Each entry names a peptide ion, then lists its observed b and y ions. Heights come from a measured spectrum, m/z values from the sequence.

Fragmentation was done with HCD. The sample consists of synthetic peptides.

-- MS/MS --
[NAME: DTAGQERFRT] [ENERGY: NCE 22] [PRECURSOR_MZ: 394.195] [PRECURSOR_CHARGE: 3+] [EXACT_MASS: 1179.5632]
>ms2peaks
217.082[0.08] b2
447.233[0.34] y7++
482.752[1.00] y8++
533.275[0.04] y9++

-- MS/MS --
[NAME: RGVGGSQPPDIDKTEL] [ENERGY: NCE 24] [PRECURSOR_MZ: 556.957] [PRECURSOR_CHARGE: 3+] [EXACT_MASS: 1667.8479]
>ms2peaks
132.102[0.03] y1
321.670[0.04] b7++
370.196[0.03] b8++
427.241[0.03] b5
465.743[0.02] y8++
514.273[1.00] b6
605.314[0.02] y5
642.332[0.46] b7
718.398[0.01] y6
769.384[0.03] b15++
833.425[0.02] y7
930.478[0.09] y8
1027.531[0.06] y9

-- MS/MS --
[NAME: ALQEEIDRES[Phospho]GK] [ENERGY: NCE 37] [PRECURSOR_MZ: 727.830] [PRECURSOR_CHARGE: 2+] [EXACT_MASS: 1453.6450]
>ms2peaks
147.113[0.38] y1
185.128[1.00] b2
204.134[0.27] y2
313.187[0.70] b3
442.230[0.29] b4
571.272[0.17] b5
771.303[0.15] y6
884.387[0.15] y7
955.484[0.17] b8
1013.430[0.14] y8
1084.527[0.11] b9
1142.473[0.12] y9

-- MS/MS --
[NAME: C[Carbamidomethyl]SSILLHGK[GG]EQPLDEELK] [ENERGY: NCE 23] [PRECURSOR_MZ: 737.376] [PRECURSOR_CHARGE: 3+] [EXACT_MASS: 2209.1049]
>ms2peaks
147.113[0.08] y1
248.070[0.30] b2
260.197[0.13] y2
335.102[0.08] b3
422.227[0.12] y7++
448.186[0.06] b4
486.256[0.03] y8++
518.282[0.08] y4
555.790[0.13] b9++
561.270[0.05] b5
620.311[0.09] b10++
633.309[0.05] y5
684.340[0.33] b11++
700.357[0.15] y11++
746.393[0.05] y6
768.886[0.22] y12++
789.409[0.08] b13++
811.413[0.04] b7
825.428[0.31] y13++
843.446[0.63] y7
881.970[0.45] y14++
911.444[0.05] b15++
938.512[0.31] y15++
971.504[0.09] y8
975.965[0.09] b16++
982.028[1.00] y16++
1025.544[0.23] y17++
1032.507[0.08] b17++
1100.547[0.09] y9
1367.674[0.06] b11

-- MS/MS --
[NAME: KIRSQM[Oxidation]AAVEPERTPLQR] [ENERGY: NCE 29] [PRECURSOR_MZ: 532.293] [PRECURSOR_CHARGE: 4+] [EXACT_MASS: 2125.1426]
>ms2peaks
175.119[0.14] y1
380.710[0.14] b6++
385.735[0.07] y6++
416.229[0.14] b7++
451.747[0.21] b8++
498.783[0.86] y8++
501.282[0.07] b9++
563.304[0.36] y9++
565.803[0.14] b10++
612.838[0.79] y10++
628.995[0.36] y16+++
648.357[0.64] y11++
666.690[1.00] y17+++
683.875[0.43] y12++

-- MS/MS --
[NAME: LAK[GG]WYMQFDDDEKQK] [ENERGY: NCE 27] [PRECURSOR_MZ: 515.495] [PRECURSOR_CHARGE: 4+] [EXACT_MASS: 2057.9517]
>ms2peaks
147.113[0.18] y1
185.128[0.21] b2
266.658[0.11] y4++
275.171[0.08] y2
307.176[0.04] b4++
324.172[0.06] y5++
381.685[0.15] y6++
388.708[0.07] b5++
403.266[0.10] y3
427.266[0.20] b3
428.524[0.12] y10+++
439.199[0.22] y7++
454.228[0.03] b6++
482.878[0.04] y11+++
512.733[1.00] y8++
518.258[0.03] b7++
532.309[0.14] y4
576.762[0.60] y9++
613.346[0.26] b4
625.617[0.29] y13+++
642.282[0.84] y10++
647.336[0.20] y5
649.305[0.24] b9++
723.814[0.29] y11++
762.363[0.19] y6
776.409[0.51] b5
816.854[0.16] y12++
877.390[0.33] y7
907.449[0.10] b6
1024.458[0.32] y8
1152.517[0.05] y9